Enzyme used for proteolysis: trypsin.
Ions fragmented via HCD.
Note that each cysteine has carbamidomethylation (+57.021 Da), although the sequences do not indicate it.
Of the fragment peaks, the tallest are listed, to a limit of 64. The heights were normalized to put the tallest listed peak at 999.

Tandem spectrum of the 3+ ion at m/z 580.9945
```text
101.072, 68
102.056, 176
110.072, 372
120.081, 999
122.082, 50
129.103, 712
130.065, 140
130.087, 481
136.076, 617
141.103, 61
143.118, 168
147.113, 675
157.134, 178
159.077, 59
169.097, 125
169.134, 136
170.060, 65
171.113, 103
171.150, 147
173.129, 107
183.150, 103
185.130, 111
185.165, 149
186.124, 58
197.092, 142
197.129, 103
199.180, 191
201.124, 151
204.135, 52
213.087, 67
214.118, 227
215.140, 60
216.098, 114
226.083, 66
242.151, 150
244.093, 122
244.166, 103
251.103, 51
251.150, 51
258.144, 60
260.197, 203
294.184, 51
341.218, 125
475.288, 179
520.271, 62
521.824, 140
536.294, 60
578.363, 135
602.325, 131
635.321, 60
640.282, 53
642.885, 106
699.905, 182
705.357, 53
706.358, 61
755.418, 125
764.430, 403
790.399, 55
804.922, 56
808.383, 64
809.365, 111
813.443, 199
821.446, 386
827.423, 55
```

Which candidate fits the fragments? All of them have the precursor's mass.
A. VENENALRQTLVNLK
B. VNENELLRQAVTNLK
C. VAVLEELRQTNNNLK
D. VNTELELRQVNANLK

Which one? B, VNENELLRQAVTNLK. Matching b and y ions: 5 for A, 10 for B, 5 for C and 5 for D.

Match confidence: high
Ion assignments: 147.113 y1 +K, 260.197 y2 +L, 475.288 y4 +TN, 521.824 y9(2+), 578.363 y10(2+) +L, 642.885 y11(2+) +E, 699.905 y12(2+) +N, 764.430 y13(2+) +E, 821.446 y14(2+) +N, 214.118 b2 +VN, 129.103 y1-H2O, 130.087 y1-NH3, 755.418 y13-H2O(2+), 197.092 b2-NH3, 186.124 a2, 101.072 immonium Q, 102.056 immonium E